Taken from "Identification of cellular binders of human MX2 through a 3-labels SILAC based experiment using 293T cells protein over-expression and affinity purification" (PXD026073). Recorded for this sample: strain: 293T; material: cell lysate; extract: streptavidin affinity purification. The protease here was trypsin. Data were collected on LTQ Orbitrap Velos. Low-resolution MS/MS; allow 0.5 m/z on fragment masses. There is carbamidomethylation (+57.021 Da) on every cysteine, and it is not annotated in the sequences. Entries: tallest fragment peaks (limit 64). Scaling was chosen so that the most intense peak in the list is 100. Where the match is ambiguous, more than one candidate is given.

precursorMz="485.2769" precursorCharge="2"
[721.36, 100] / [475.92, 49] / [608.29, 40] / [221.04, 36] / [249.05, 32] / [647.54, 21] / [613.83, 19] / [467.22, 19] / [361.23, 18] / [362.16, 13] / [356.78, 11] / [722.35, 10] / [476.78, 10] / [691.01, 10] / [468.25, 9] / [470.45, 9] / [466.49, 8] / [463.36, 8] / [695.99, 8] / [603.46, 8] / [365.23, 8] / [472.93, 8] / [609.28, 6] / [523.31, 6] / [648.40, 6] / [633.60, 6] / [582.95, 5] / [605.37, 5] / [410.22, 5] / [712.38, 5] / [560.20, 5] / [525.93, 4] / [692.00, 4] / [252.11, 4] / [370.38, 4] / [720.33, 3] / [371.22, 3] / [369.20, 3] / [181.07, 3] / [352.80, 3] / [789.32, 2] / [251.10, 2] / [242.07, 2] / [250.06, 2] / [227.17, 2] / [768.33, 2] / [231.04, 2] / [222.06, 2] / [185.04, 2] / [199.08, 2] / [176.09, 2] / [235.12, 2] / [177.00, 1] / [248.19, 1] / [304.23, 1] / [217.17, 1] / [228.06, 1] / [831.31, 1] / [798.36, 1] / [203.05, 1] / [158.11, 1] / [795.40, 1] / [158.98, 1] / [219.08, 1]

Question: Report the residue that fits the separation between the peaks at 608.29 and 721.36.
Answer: The interval measures 113.07 and matches leucine or isoleucine (L/I), residue mass 113.08.

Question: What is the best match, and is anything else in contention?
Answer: TFLQDLAR[+6.0201]
How sure: 95%
Alternative assignments: none close

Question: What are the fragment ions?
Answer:
y1	181.07
a2	221.04
b2	249.05
y2	252.11
y6++	361.23
b3	362.16
y3	365.23
precursor-H2O++	475.92
b5	605.37
y5	608.29
y5 M+1	609.28
y6	721.36
y6 M+1	722.35
b7	789.32